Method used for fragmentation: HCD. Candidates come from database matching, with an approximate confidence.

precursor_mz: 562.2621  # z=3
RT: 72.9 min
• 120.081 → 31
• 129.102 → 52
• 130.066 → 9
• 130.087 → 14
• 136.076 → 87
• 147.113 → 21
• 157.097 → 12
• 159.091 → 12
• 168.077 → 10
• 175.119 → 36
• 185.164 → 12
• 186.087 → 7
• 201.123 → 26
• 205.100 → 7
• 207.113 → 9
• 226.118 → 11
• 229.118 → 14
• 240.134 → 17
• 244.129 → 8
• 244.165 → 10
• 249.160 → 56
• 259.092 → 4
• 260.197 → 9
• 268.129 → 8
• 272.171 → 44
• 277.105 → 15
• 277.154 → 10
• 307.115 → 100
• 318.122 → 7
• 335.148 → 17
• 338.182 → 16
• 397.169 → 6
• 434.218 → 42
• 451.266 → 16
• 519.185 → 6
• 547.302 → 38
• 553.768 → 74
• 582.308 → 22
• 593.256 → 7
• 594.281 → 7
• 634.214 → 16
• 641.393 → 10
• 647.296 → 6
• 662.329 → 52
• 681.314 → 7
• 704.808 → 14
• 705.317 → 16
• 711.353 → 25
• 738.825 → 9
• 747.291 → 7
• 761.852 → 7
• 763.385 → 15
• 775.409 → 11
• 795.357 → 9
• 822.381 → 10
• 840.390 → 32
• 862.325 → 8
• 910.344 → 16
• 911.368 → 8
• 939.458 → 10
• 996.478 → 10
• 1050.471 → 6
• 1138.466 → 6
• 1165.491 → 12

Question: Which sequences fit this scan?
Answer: YIDKDC(+57.02)DLDIVC(+57.02)R (confidence 99%)

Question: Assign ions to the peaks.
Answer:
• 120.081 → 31 unknown
• 129.102 → 52 unknown
• 130.066 → 9 unknown
• 130.087 → 14 unknown
• 136.076 → 87 Imm-Y
• 147.113 → 21 unknown
• 157.097 → 12 unknown
• 159.091 → 12 unknown
• 168.077 → 10 y2++
• 175.119 → 36 y1
• 185.164 → 12 unknown
• 186.087 → 7 unknown
• 201.123 → 26 unknown
• 205.100 → 7 unknown
• 207.113 → 9 unknown
• 226.118 → 11 unknown
• 229.118 → 14 unknown
• 240.134 → 17 unknown
• 244.129 → 8 unknown
• 244.165 → 10 unknown
• 249.160 → 56 a2
• 259.092 → 4 unknown
• 260.197 → 9 unknown
• 268.129 → 8 unknown
• 272.171 → 44 unknown
• 277.105 → 15 unknown
• 277.154 → 10 b2
• 307.115 → 100 unknown
• 318.122 → 7 y2-NH3
• 335.148 → 17 y2
• 338.182 → 16 unknown
• 397.169 → 6 unknown
• 434.218 → 42 y3
• 451.266 → 16 unknown
• 519.185 → 6 internal DKDC(+57.02)
• 547.302 → 38 y4
• 553.768 → 74 unknown
• 582.308 → 22 unknown
• 593.256 → 7 unknown
• 594.281 → 7 unknown
• 634.214 → 16 unknown
• 641.393 → 10 unknown
• 647.296 → 6 y10++
• 662.329 → 52 y5
• 681.314 → 7 unknown
• 704.808 → 14 y11++
• 705.317 → 16 unknown
• 711.353 → 25 unknown
• 738.825 → 9 unknown
• 747.291 → 7 unknown
• 761.852 → 7 unknown
• 763.385 → 15 unknown
• 775.409 → 11 y6
• 795.357 → 9 unknown
• 822.381 → 10 unknown
• 840.390 → 32 unknown
• 862.325 → 8 unknown
• 910.344 → 16 b7
• 911.368 → 8 unknown
• 939.458 → 10 unknown
• 996.478 → 10 unknown
• 1050.471 → 6 y8
• 1138.466 → 6 b9
• 1165.491 → 12 y9

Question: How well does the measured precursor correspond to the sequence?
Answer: Using the theoretical m/z of 562.2605, one obtains an error of +2.9 ppm.

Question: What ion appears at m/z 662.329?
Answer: At m/z 662.329: y5, corresponding to the last 5 residues (DIVCR), charge 1+.